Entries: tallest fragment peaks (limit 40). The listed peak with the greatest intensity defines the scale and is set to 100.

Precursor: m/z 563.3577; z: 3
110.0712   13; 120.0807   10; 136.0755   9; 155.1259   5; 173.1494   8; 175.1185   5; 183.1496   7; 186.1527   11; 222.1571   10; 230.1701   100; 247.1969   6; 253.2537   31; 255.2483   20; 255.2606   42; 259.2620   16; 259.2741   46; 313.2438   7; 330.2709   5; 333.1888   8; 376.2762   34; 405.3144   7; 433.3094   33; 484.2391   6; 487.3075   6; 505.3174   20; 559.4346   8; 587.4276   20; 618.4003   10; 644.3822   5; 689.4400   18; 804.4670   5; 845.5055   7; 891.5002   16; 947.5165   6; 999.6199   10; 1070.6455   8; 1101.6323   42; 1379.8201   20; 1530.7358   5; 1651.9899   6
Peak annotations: {"376.2762": "y1 +K[TMT6plex]", "505.3174": "y2 +E", "618.4003": "y3 +I", "689.4400": "y4 +A", "804.4670": "y5 +D", "891.5002": "y6 +S", "1101.6323": "y8 +PI", "587.4276": "b1 +[TMT6plex]-K[TMT6plex]", "999.6199": "b5", "1070.6455": "b6 +A", "487.3075": "y2-H2O", "559.4346": "a1", "484.2391": "PISDA internal", "230.1701": "intact tag"}
Top candidate: [TMT6plex]-K[TMT6plex]PISDAIEK[TMT6plex] (0.99)
Mods: a TMT 6/10/11-plex tag on the N-terminus, a TMT 6/10/11-plex tag on K1 and a TMT 6/10/11-plex tag on K9; Molecular formula: C68[13C]12H137N14[15N]3O21; Calculated monoisotopic mass: 1687.0489 Da; Matched intensity: 47%; From protein: Uncharacterized protein (MGAL_10B032349, A0A8B6FAJ5); Protein's organism: Mytilus galloprovincialis; Neutral mass: 1687.051 Da; Residues whose order the peaks leave open: P2-I3

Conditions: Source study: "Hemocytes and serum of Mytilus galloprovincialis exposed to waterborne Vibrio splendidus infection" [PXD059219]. The sample under study is from Mytilus galloprovincialis. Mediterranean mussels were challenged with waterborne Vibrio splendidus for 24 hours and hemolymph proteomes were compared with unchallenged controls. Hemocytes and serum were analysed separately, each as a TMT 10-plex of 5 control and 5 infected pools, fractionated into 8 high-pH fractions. Recorded for this sample: run type: fraction series; material: hemocytes; tmt mix: 5 control and 5 Vibrio splendidus infected pools; fraction: high pH fraction 6. The proteins were cleaved with trypsin. The spectra were recorded on LTQ Orbitrap Elite.